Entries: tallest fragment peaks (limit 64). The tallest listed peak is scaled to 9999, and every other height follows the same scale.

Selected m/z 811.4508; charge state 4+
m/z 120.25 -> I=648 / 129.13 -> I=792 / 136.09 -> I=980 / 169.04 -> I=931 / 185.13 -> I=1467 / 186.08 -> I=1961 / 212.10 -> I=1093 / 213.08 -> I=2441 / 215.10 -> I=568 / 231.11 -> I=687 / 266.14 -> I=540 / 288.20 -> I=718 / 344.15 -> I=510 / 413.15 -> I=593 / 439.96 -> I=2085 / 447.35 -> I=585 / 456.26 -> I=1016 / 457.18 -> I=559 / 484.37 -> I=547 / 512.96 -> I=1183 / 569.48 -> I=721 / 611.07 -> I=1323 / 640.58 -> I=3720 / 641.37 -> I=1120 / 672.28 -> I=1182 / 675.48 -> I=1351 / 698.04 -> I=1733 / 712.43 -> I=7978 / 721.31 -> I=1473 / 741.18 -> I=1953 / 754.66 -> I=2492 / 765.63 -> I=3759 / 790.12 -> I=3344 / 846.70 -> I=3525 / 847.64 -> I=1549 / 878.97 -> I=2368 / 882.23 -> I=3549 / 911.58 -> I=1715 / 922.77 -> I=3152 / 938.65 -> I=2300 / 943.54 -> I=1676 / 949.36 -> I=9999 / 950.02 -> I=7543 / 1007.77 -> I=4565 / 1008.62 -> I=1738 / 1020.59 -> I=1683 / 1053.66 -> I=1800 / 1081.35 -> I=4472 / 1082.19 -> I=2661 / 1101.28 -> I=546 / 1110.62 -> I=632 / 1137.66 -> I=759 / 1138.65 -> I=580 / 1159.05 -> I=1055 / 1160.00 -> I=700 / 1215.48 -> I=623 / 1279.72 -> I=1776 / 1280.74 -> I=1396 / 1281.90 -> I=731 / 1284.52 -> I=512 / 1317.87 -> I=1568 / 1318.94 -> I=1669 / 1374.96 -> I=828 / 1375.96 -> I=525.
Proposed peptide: QQHFLSGLLLTELALALDPEAEGASLLHKK
Posterior probability: 90%
Molecular formula: C147H240N38O44 | Calculated monoisotopic mass: 3241.7711 Da | Mass error: +0.9 ppm | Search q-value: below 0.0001
Matched peaks:
1053.66	y10+
1279.72	y12+
640.58	y12++
698.04	y13++
754.66	y14++
790.12	y15++
846.70	y16++
882.23	y17++
938.65	y18++
1110.62	y21++
911.58	b8+
456.26	b8++
512.96	b9++
1137.66	b10+
569.48	b10++
1101.28	y21-H2O++
741.18	b13++ or b6+
120.25	imm(F)
1138.65	b10+ isotope
1280.74	y12+ isotope

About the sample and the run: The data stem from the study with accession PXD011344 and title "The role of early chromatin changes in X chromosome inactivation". The sample material stems from Mus musculus. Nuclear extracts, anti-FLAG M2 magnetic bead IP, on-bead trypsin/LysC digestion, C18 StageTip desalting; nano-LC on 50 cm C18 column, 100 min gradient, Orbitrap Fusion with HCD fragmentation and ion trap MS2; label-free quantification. The sample: strain: TX1072 female embryonic stem cell line or derived clone; material: embryonic stem cell nuclear extract; extract: anti-FLAG immunoprecipitation, on-bead digest. The protease here was trypsin. Instrument: Orbitrap Fusion; fragmentation: HCD. Fragments were measured at unit resolution, so match them within 0.5 m/z.